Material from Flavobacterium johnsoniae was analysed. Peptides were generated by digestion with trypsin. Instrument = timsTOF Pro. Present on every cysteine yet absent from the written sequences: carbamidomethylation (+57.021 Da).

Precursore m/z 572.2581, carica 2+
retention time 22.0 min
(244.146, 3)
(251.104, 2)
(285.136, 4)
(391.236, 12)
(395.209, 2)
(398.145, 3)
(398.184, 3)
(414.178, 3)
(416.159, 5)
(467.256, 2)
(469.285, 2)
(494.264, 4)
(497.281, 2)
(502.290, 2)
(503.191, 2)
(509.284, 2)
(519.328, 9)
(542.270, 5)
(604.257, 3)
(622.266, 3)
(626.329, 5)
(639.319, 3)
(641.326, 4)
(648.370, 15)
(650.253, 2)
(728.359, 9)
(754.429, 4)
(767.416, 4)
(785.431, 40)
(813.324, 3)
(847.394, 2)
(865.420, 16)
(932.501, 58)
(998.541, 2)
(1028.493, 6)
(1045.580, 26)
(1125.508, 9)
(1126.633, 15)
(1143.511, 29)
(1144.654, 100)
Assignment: DYHSFYSPK
Confidence in the match: probable
Competing matches: n/a
Mods: none
Theoretical neutral mass: 1142.5033 Da
Intensity explained: 21%
Bond coverage: 6 of 8
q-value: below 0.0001
Protein's organism: Flavobacterium johnsoniae
Peak annotations: a2 (251.104), b3-H2O (398.145), b3 (416.159), y4 (494.264), b4 (503.191), a5 (622.266), y5 (641.326), b5 (650.253), y6 (728.359), b6 (813.324), y7-H2O (847.394), y7 (865.420), y8 (1028.493), precursor (1143.511)
Probable co-eluting peptide: VLFHEKPFK, 2+, precursor 572.83. Ions: y3 (391.236), y4 (519.328), b5 (626.329), y5 (648.370), b6 (754.429), y6 (785.431), y7 (932.501)